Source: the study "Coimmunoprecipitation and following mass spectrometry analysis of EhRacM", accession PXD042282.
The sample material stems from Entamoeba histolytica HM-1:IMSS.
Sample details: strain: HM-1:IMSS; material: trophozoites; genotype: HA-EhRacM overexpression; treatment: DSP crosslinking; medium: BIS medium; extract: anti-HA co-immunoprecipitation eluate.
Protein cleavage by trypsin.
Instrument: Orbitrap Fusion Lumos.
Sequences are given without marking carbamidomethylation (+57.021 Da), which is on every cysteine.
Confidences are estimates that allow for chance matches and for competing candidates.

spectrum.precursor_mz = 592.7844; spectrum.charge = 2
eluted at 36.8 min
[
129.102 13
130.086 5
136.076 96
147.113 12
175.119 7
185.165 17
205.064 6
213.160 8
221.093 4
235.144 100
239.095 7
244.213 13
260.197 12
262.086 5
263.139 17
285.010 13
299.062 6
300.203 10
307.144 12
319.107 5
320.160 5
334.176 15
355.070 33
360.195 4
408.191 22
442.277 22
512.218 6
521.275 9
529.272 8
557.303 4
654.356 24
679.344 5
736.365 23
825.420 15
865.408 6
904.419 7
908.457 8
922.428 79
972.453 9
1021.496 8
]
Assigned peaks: y1-18 129.102 | y1-17 130.086 | imm Y 136.076 | y1 147.113 | a2 235.144 | internal TC 262.086 | b2 263.139 | y2 307.144 | b3 320.160 | y3 408.191 | y4 521.275 | y6 679.344 | y7 736.365 | y8 865.408 | y9-18 904.419 | y9 922.428 | y10 1021.496
Best candidate: YVGEGSALTCK, probability 99%
Molecular formula: C50H81N13O18S | Calculated monoisotopic mass: 1183.5543 Da | Mass error: -0.1 ppm | Bond coverage: 9 of 10 | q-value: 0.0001 | Source protein: EhCdc50 protein (EhCdc50, C4M6E4) | Position in protein: 66-76